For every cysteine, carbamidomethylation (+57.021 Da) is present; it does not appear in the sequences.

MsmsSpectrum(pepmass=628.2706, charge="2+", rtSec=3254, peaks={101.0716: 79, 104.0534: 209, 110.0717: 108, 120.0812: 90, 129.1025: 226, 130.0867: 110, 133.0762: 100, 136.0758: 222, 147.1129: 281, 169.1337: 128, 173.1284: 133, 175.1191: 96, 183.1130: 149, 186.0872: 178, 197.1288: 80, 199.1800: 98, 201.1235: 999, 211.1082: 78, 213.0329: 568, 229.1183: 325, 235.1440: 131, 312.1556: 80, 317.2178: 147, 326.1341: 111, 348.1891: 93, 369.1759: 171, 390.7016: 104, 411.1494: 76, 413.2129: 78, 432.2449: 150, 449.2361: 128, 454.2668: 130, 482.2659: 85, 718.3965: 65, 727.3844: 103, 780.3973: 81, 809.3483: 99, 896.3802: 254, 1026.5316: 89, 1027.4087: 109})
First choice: DLMSCAQ[+0.9840]TGSGK
ID confidence: 98%
Calculated mass: 1254.5220 Da
Mass error: +3.7 ppm
Backbone bonds with an ion: 6 of 11
What each peak is: a2 = 201.1235; b2 = 229.1183; y1 = 147.1129; y9 = 896.3802; y1-H2O = 129.1025; imm(M) = 104.0534; y5 = 449.2361; y1-NH3 = 130.0867; y8 = 809.3483; y4 = 348.1891; b2-H2O = 211.1082

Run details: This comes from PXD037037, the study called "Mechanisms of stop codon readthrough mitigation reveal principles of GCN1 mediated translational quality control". The study covers Caenorhabditis elegans and Homo sapiens. Digestion of the proteins employed trypsin. The mass spectrometer used was Q Exactive HF, with HCD as the fragmentation method.